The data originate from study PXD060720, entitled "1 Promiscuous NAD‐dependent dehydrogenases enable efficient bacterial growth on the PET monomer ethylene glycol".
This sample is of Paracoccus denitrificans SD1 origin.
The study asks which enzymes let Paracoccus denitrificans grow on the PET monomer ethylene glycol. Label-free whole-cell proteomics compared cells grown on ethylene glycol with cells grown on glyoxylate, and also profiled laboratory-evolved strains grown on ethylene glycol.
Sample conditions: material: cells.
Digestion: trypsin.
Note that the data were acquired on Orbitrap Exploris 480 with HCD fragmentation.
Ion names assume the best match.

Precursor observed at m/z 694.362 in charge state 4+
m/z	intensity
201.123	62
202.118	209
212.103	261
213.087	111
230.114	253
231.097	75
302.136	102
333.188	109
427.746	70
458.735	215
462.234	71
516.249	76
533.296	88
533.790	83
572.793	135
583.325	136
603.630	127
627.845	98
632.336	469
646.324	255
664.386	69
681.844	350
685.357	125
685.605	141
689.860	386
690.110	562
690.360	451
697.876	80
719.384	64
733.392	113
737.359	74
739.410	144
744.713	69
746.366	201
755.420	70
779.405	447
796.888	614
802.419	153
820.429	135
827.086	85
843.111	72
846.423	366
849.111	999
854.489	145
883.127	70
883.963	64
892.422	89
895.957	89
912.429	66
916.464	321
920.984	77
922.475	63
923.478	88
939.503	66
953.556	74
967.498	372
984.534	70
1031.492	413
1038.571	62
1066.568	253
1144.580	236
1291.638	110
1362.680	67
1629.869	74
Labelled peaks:
ion	m/z
y3 +SAR	333.19
y4 +E	462.23
y6 +GL	632.34
y7 +F	779.41
y8 +H	916.46
y8^2	458.74
y9 +D	1031.49
y9^2	516.25
y10 +L	1144.58
y10^2	572.79
y11 +F	1291.64
y11^2	646.32
y12 +A	1362.68
y12^2	681.84
y13^2 +E	746.37
y14^2 +T	796.89
y15^2 +V	846.42
y16^2 +V	895.96
y23^3	849.11
b2 +QT	230.11
b9	984.53
y13-18^2	737.36
b2-18	212.10
b2-17	213.09
b7-17	719.38
b8-17	820.43
b9-17	967.50
b10-17	1066.57
b10-18^2	533.30
b10-17^2	533.79
b11-17^2	583.33
b13-18^2	697.88
b14-18^2	733.39
b17-18^2	920.98
a2	202.12
p-18^4	689.86
p-17^4	690.11
internal VT	201.12
internal TE	231.10
internal TEA	302.14
p-17^4 13C	690.36
Match: QTPGRPVTFVVTEAFLDHFGLESAR
Probability: 99%
Lower-ranked matches: none in contention
Calculated mass: 2773.4188 Da
Matched intensity: 82%
Bonds covered: 14 of 24
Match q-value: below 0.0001
Protein match: Condensin subunit ScpB (Pden_1866, A1B369)
Position in protein: 150-174
Taxon: Paracoccus denitrificans
Neutral mass: 2773.419 Da
Residues whose order the peaks leave open: Q1-T2, P3-F9, G20-L21, S23-R25